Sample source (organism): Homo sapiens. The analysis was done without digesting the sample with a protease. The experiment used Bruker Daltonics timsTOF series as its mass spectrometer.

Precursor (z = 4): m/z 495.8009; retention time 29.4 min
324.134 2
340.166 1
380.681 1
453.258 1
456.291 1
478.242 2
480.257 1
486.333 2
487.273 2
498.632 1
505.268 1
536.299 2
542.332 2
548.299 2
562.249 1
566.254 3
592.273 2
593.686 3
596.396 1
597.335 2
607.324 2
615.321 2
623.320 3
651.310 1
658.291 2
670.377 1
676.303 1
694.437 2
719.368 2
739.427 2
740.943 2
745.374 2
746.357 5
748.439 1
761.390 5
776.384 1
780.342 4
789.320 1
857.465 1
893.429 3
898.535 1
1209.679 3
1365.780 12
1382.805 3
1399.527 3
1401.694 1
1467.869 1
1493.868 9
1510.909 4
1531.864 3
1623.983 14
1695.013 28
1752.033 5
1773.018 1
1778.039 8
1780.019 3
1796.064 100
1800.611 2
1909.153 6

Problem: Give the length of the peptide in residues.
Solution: Its length is 18 residues.

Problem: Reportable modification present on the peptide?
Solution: None.

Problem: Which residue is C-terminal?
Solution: Arginine [R].

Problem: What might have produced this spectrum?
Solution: AITAIKGVGRRYAHVVLR, probability 99%

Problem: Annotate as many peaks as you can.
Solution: y4 at 486.33 | y6 at 694.44 | b14-NH3++ at 739.43 | y16++ at 898.54 | y10-NH3 at 1209.68 | y12-NH3 at 1365.78 | y12 at 1382.81 | y13-NH3 at 1493.87 | y13 at 1510.91 | y14 at 1623.98 | y15 at 1695.01 | y16-H2O at 1778.04 | y16 at 1796.06 | y17 at 1909.15